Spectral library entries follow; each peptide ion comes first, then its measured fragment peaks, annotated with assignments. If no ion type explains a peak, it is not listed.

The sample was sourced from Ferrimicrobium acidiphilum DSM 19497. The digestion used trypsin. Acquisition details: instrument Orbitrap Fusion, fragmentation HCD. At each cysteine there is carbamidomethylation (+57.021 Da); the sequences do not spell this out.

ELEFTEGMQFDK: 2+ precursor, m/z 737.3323
147.113  6% (y1); 215.139  66% (a2); 225.124  24% (b2-18);
243.134  27% (b2); 249.124  17% (int FT); 259.110  6% (int EF-18);
262.141  12% (y2); 277.120  8% (int EF); 288.121  5% (int TEG);
317.126  5% (int GMQ); 354.167  24% (b3-18); 372.178  18% (b3);
409.208  22% (y3); 501.238  5% (b4-18); 519.256  10% (y4-18);
520.242  8% (y4-17); 537.269  19% (y4); 542.747  8% (y9-18^2);
602.285  5% (b5-18); 668.310  8% (y5); 725.332  70% (y6);
836.364  14% (y7-18); 854.375  61% (y7); 955.422  100% (y8);
1084.480  8% (y9-18); 1102.490  83% (y9); 1213.516  13% (y10-18);
1231.535  59% (y10)
Reliability: near certain

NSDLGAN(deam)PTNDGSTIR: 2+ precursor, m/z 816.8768
202.082  24% (b2); 317.110  23% (b3); 430.194  8% (b4);
480.744  9% (y9^2); 533.309  14% (y5); 648.332  6% (y6);
943.453  7% (y9-17); 960.479  100% (y9); 1075.505  35% (y10);
1146.537  11% (y11); 1203.564  56% (y12); 1316.653  8% (y13)
Reliability: near certain